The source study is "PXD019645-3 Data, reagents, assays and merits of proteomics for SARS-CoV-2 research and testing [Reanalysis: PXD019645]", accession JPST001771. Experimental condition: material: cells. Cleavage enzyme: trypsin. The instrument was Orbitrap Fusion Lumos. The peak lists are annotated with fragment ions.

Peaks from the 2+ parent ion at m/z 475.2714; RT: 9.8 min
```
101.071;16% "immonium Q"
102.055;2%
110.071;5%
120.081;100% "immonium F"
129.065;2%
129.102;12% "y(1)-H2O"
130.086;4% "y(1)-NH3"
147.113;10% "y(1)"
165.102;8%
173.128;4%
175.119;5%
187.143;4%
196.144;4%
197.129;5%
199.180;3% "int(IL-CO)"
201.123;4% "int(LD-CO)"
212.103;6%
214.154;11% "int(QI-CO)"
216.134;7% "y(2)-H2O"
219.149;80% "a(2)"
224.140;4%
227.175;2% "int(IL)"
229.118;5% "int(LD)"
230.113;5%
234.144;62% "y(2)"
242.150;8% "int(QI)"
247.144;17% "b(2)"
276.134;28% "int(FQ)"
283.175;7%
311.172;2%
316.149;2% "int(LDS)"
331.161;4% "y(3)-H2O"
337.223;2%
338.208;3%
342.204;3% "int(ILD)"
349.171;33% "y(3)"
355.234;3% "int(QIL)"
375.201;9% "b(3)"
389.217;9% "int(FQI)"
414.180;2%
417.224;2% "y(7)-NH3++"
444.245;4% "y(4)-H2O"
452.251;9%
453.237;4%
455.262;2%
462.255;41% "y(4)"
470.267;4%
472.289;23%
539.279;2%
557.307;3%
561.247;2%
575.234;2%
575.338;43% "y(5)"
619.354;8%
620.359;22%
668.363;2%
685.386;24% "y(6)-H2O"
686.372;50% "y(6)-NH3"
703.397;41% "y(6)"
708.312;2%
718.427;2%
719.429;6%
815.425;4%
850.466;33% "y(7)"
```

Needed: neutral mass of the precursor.
948.528 Da, found by subtracting 1.00728 from the m/z and multiplying the difference by 2.

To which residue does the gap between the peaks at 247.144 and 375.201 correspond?
Observed difference: 128.057. Matching residue: glutamine (Q). Residue mass: 128.059.

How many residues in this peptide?
8 residues.

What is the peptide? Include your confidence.
1. VFQILDSK (0.99)

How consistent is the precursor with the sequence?
Theory gives m/z 475.2713; the error is then +0.2 ppm.

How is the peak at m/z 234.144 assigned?
You are looking at y(2) at m/z 234.144, which corresponds to the last 2 residues (SK), charge 1+.

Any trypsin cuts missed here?
None present.